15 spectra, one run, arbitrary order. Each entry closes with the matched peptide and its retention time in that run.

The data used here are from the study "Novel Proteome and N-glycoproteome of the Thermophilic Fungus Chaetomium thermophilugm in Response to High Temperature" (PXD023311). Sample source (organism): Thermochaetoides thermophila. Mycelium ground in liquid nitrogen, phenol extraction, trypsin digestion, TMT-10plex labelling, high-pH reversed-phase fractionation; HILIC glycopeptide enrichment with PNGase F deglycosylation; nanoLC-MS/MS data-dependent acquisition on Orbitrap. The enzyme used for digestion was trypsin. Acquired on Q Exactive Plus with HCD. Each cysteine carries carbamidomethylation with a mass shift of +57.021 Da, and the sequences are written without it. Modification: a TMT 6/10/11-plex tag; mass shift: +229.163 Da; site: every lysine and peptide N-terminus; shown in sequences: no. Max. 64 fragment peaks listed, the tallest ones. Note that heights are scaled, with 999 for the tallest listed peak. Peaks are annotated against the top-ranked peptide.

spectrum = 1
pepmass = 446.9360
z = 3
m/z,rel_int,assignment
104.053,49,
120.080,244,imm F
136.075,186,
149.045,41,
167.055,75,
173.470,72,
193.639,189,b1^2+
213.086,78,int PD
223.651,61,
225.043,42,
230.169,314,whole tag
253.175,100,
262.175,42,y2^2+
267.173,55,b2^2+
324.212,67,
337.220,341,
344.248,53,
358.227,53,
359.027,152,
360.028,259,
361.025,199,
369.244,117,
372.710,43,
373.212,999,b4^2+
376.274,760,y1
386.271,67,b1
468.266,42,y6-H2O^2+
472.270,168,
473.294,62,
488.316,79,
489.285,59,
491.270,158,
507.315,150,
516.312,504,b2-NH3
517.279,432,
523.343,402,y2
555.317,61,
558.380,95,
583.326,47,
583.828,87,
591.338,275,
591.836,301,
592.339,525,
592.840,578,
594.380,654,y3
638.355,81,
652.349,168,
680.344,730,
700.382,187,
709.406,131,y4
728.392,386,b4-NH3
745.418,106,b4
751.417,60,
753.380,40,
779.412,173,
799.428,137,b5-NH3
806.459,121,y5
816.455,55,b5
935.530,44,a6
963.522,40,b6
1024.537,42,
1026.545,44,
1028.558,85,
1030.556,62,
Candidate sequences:
- RFPDAFK (prob. 0.99)
RT: 18.8 min

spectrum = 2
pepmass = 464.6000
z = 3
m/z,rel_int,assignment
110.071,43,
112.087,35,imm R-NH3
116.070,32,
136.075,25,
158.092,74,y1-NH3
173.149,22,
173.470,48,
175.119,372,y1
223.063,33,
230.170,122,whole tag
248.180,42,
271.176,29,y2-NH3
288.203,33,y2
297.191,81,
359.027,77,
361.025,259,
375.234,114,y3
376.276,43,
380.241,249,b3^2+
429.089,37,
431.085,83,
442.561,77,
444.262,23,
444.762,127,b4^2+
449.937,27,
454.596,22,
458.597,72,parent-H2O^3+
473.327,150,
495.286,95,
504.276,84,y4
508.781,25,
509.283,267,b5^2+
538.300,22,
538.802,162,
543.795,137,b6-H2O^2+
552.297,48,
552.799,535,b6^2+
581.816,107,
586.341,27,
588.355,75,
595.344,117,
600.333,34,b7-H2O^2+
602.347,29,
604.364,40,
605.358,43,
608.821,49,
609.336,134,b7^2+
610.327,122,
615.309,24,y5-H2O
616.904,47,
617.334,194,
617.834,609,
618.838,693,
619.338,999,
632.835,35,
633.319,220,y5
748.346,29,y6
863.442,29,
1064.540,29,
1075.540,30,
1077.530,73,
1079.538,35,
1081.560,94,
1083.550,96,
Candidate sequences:
- GKDEESIR (prob. 0.99)
RT: 8.5 min

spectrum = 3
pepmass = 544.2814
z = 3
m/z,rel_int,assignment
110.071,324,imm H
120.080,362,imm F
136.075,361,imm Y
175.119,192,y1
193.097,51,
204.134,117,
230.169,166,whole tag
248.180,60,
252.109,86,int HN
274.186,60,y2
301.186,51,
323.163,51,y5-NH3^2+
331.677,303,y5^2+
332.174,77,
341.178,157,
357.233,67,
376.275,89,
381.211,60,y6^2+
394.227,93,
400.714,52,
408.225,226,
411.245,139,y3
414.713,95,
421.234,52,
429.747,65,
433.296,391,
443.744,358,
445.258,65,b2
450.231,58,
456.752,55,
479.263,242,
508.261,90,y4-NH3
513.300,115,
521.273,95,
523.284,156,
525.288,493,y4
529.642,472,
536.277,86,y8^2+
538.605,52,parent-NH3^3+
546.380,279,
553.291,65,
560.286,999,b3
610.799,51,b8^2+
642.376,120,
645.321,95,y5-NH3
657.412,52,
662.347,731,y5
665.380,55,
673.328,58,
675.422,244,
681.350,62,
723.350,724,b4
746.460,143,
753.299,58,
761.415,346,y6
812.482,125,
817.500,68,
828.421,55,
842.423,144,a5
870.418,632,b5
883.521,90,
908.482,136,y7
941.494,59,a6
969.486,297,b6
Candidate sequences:
- TNDYFVHNHVR (prob. 0.99)
RT: 10.9 min

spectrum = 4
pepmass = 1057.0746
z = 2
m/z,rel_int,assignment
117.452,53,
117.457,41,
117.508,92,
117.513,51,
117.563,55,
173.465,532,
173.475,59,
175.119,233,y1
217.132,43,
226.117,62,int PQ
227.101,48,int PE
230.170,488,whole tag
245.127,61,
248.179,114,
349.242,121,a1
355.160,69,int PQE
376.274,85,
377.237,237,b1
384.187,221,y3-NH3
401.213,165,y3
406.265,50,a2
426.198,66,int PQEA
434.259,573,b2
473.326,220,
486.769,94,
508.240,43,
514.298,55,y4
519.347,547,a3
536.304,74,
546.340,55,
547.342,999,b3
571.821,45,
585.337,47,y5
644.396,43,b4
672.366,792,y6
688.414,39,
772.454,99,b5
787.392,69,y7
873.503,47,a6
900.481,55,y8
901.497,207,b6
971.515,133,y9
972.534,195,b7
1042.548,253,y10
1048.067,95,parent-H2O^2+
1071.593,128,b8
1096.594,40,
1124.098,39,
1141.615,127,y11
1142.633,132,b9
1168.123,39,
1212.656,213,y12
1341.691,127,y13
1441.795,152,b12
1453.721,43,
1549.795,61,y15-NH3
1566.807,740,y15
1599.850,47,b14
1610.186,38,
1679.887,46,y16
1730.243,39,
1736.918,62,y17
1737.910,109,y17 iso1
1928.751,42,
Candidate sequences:
- FGLPQEAVAALDSALPER (prob. 0.99)
RT: 34.7 min

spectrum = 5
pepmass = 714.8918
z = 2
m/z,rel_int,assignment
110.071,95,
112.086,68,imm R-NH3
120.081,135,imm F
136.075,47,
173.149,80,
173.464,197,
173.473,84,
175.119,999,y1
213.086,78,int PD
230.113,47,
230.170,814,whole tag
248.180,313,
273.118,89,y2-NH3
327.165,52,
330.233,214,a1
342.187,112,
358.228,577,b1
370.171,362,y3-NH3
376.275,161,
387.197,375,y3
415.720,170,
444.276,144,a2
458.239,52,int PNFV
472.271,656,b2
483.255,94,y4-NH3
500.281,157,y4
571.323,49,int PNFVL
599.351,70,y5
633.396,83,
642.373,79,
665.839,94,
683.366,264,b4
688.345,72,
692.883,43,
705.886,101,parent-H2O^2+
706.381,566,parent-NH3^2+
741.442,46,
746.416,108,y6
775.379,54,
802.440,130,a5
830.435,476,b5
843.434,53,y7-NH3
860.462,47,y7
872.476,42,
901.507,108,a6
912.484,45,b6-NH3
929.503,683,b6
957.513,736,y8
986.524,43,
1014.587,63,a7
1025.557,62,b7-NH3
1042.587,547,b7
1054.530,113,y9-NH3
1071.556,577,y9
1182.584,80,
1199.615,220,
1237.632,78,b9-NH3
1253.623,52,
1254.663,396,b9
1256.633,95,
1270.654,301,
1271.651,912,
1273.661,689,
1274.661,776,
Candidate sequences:
- QNPNFVLPDR (prob. 0.99)
RT: 19.4 min

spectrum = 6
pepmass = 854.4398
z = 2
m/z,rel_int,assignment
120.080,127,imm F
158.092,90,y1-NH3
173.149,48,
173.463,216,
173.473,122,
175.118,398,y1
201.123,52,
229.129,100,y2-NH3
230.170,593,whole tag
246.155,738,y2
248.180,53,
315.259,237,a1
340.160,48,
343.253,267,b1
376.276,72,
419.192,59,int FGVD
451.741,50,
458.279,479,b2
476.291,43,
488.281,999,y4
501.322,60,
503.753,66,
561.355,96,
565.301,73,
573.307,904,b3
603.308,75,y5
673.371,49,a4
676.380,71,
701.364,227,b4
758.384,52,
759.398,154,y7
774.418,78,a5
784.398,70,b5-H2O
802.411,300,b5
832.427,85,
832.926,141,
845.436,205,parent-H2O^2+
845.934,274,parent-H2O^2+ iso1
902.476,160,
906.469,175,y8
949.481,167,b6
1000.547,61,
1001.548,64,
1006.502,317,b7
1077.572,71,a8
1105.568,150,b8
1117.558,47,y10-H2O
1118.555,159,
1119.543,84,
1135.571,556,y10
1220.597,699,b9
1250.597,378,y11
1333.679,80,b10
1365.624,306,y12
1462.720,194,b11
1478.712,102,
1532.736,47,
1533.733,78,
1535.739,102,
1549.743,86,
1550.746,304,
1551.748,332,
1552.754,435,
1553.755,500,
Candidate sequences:
- IDDQTFGVDLEAR (prob. 0.99)
RT: 25.8 min

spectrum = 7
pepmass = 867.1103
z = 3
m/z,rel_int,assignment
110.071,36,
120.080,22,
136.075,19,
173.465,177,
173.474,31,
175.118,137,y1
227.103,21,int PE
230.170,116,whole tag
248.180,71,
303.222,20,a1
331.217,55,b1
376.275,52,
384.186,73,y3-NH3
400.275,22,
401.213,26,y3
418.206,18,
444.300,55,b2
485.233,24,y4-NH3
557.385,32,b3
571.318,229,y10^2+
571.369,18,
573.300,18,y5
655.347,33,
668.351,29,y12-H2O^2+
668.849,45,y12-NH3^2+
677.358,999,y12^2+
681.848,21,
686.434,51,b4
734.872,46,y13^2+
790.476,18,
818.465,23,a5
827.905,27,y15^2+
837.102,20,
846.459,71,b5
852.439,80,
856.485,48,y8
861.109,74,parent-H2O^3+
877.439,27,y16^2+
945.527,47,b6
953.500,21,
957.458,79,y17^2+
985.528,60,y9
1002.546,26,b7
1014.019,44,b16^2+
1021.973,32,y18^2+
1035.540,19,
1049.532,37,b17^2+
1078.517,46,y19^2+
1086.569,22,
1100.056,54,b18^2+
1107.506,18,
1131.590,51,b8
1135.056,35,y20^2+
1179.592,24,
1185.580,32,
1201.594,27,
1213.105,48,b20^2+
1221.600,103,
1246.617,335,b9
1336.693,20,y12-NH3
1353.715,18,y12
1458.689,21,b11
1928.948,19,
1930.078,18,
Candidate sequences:
- TLLECVGEDPDREGLLATPER (prob. 0.99)
RT: 25.4 min

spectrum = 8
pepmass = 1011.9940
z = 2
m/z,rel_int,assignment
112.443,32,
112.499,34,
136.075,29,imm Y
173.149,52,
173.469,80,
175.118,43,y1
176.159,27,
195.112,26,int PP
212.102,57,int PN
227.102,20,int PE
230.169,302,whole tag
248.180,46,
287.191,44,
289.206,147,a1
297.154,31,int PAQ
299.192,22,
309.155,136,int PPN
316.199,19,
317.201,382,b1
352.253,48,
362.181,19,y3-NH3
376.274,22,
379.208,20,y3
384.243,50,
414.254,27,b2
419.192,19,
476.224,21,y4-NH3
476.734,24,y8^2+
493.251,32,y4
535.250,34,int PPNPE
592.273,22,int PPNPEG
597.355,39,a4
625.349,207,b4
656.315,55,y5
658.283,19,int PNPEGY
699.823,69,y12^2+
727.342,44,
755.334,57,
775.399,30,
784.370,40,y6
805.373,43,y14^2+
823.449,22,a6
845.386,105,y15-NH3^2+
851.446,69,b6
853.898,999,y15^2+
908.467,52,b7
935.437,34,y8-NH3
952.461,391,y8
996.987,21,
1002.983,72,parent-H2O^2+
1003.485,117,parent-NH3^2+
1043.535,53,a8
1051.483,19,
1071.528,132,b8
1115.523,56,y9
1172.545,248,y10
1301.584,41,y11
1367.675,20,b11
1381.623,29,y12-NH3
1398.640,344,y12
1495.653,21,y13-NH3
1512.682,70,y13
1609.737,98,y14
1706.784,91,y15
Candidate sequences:
- SPPNPEGYPAQYNFGR (prob. 0.99)
RT: 20.0 min

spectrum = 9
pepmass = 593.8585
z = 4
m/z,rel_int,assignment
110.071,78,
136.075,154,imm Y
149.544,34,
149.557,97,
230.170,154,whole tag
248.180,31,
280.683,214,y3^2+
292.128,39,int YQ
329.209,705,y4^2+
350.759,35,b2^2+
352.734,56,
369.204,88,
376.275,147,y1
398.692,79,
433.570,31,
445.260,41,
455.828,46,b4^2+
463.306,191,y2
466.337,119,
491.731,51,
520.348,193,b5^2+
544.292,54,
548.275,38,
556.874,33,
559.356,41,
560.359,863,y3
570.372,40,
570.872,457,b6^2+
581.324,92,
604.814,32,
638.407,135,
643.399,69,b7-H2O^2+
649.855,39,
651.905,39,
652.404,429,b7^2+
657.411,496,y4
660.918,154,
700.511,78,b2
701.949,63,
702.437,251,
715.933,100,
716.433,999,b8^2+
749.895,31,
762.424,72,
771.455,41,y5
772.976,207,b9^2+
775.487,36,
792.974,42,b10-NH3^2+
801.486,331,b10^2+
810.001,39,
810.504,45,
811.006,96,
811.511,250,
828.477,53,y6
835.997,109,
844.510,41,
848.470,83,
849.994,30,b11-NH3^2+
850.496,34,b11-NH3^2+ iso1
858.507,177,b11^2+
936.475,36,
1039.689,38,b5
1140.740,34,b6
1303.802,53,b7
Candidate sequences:
- LKPLETYQLGNPPSK (prob. 0.99)
RT: 23.3 min

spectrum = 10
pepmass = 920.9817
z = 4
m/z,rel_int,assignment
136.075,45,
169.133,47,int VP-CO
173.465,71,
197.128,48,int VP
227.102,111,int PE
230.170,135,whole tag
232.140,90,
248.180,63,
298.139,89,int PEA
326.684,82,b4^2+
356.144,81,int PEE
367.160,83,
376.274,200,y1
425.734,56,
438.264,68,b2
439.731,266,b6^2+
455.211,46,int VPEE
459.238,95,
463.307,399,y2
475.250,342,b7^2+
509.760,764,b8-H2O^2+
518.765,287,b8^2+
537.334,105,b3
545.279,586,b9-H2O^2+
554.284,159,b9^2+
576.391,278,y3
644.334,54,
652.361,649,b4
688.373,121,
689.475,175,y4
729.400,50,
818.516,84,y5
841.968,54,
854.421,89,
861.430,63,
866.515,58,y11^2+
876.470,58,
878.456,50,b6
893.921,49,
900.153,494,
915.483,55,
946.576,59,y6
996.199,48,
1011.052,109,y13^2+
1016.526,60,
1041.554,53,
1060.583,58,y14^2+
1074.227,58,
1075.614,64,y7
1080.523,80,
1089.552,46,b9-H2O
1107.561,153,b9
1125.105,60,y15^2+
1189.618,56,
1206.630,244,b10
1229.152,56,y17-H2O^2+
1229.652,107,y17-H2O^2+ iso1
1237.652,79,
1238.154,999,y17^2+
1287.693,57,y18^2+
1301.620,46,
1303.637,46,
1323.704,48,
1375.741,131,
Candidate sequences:
- AHVDPEASAVPEEVCEKAEVEQELLSK (prob. 0.99)
RT: 28.7 min

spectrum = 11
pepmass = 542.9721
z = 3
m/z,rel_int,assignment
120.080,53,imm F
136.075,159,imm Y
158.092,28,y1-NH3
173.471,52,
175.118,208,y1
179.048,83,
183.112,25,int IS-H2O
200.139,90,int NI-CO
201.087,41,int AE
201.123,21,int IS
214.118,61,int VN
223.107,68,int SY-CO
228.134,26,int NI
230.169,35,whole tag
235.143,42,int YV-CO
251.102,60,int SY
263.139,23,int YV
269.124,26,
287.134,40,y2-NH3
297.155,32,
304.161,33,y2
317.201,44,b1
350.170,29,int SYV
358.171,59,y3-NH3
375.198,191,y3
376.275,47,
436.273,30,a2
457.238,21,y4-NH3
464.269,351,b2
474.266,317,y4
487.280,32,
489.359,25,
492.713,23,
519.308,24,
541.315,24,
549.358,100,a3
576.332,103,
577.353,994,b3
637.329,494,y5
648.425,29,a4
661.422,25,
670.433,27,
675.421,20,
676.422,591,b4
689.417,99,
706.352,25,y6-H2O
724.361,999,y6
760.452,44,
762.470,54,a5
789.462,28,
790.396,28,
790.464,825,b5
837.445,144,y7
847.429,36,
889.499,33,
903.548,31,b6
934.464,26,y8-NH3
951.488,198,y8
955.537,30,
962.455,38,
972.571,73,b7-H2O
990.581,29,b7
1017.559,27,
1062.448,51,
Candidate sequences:
- SFLVNISYVAER (prob. 0.99)
RT: 31.0 min

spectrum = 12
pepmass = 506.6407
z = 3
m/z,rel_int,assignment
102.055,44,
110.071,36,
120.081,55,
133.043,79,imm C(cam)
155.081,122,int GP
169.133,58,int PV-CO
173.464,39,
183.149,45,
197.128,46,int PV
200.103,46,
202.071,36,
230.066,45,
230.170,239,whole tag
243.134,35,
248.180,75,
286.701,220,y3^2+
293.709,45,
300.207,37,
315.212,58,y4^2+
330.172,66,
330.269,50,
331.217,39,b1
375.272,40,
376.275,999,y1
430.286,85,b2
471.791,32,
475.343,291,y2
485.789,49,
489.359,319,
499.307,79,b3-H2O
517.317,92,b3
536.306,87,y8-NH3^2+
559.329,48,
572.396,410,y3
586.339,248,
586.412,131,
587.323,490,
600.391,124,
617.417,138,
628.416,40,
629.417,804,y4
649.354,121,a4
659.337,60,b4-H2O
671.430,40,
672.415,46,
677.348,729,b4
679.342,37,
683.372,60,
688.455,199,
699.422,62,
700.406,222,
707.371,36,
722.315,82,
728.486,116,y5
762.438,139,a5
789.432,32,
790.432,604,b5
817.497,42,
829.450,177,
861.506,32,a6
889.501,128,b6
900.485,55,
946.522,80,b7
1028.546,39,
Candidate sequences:
- TVSCLVGPVK (prob. 0.99)
RT: 21.3 min

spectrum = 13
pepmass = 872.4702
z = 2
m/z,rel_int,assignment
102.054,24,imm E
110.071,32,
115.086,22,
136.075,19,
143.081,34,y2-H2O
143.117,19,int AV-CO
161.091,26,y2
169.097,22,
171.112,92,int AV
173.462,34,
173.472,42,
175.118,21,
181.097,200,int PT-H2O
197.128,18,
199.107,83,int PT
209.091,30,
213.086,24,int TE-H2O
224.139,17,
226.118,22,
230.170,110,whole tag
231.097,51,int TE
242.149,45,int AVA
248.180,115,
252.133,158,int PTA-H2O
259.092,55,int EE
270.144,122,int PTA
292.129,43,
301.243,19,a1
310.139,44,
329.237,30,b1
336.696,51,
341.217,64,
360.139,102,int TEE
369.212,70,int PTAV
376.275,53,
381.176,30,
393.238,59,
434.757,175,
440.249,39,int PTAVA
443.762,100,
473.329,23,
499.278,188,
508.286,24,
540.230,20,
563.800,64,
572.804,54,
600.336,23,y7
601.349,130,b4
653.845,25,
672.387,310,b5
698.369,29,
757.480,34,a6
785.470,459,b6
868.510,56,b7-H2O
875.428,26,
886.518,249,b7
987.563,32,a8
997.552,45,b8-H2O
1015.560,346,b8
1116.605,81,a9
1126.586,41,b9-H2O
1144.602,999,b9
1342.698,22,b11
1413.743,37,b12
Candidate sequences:
- VSGQALTEEPTAVAAA (prob. 0.99)
RT: 21.6 min

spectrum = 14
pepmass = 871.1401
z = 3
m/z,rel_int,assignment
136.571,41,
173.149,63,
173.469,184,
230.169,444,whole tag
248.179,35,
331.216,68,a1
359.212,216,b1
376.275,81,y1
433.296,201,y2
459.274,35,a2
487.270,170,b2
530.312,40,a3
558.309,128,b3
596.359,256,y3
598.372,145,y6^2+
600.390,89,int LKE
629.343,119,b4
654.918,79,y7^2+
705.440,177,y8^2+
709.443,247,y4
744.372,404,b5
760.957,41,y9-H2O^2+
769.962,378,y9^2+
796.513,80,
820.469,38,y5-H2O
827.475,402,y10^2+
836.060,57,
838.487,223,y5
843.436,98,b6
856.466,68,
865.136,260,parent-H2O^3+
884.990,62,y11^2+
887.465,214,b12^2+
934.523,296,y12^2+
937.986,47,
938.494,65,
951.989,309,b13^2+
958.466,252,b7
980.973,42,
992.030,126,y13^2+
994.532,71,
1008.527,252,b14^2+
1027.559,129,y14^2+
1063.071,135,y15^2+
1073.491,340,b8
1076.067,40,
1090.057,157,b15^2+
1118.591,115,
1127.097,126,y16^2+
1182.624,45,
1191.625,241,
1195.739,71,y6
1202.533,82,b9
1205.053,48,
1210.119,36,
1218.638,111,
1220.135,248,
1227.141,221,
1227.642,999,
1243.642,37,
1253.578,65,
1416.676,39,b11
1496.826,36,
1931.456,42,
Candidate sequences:
- EQAADVDDETLKELYGK (prob. 0.99)
RT: 24.7 min

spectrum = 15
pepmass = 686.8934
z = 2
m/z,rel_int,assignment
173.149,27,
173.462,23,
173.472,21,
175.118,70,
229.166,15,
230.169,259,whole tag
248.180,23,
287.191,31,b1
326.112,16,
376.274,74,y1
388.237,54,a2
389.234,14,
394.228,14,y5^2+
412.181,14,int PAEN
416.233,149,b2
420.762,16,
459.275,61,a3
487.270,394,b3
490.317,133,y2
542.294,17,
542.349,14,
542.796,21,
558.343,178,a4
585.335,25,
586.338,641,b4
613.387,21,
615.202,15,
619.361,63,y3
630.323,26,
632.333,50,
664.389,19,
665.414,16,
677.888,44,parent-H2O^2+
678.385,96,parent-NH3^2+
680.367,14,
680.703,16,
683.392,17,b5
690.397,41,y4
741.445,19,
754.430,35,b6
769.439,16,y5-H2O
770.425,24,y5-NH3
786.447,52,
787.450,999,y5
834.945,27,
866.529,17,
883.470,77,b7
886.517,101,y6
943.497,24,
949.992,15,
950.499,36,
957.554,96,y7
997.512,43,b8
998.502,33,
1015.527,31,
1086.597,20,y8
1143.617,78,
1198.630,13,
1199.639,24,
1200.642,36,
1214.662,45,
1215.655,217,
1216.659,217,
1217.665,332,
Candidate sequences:
- GEAVPAENK (prob. 0.99)
RT: 11.2 min